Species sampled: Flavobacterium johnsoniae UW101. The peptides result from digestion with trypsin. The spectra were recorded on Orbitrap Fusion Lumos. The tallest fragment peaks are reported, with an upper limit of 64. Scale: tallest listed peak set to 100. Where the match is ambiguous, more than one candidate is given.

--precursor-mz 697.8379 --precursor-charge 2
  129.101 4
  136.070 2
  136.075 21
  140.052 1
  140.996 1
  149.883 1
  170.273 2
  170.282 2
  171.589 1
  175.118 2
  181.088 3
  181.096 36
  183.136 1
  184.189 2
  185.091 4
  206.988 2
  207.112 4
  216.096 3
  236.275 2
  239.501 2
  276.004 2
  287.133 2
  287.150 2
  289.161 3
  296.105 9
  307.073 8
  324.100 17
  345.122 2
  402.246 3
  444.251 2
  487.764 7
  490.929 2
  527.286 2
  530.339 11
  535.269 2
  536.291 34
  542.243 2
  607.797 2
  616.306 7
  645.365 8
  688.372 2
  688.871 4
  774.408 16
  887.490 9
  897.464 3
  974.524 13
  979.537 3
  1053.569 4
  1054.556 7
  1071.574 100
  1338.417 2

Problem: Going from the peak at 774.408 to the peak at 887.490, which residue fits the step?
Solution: Gap: 113.082 | Match: leucine or isoleucine (L/I) | Residue mass: 113.084

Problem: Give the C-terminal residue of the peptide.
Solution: The residue is arginine (R).

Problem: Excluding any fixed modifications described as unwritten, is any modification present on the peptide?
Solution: Yes, record carbamidomethylation on C2.

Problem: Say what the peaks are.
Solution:
y1	175.118
y2	289.161
y3	402.246
y4	530.339
y5	645.365
y6	774.408
y7	887.490
y7²⁺	444.251
y8	974.524
y8²⁺	487.764
y9	1071.574
y9²⁺	536.291
y10²⁺	616.306
b2	324.100
y9-H2O	1053.569
y9-NH3	1054.556
y9-H2O²⁺	527.286
y10-NH3²⁺	607.797
a2	296.105
int(PS)	185.091
int(C[Carbamidomethyl]PS)	345.122
int(PSIED)	542.243
imm(Y)	136.075

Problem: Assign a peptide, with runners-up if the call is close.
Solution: YC[Carbamidomethyl]PSIEDKINR
How sure: 99%

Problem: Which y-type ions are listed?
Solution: y1, y2, y3, y4, y5, y6, y7, y8, y9 and y10.

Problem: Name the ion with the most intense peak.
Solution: For m/z 1071.574, the assignment is y9: the last 9 residues (PSIEDKINR), charge 1+.